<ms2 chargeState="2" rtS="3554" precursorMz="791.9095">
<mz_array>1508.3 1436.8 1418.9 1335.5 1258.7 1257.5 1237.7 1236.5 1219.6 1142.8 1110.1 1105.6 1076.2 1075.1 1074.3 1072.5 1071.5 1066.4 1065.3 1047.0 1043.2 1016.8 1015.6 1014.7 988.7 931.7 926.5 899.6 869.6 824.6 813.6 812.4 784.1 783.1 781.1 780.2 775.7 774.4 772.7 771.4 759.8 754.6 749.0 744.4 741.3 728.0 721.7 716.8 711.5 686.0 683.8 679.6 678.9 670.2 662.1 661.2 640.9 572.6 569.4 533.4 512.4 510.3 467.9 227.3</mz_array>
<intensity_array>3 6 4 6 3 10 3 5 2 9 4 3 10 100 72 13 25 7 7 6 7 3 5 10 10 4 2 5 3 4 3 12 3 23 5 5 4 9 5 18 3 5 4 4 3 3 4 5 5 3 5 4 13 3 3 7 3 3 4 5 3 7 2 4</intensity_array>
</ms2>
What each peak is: 510.3: y4; 771.4: y7; 899.6: y9; 1014.7: y10; 1071.5: y11; 1142.8: y12; 1257.5: y13; 678.9: y14++; 227.3: b2; 512.4: b5; 569.4: b6; 741.3: b8; 812.4: b9; 869.6: b10; 926.5: b11; 1236.5: b13; 1335.5: b14; 1436.8: b15; 1219.6: b13-NH3; 783.1: p-H2O++; 813.6: b9 iso1; 1015.6: y10 iso1; 1072.5: y11 iso1; 1237.7: b13 iso1; 1258.7: y13 iso1
Putative peptide: IIVDAGN[+0.9840]GAGGFYVTK
Conf.: 99%
Formula: C72H111N17O23
Calculated monoisotopic mass: 1581.8039 Da
Precursor mass error: +0.4 ppm
Cleavages seen: 14 of 15
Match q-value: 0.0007
Protein: Phosphomannomutase (SAMN02745229_02790, A0A1M5ZWF3)
Organism: Butyrivibrio fibrisolvens
Order not fixed by the main ion series: none

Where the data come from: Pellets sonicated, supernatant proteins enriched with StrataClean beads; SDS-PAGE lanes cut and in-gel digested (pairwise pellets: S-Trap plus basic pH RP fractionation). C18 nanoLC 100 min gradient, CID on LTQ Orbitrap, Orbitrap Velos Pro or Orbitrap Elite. Proteolysis: trypsin. Fragmentation | CID. MS2 resolution: low (0.5 m/z tolerance).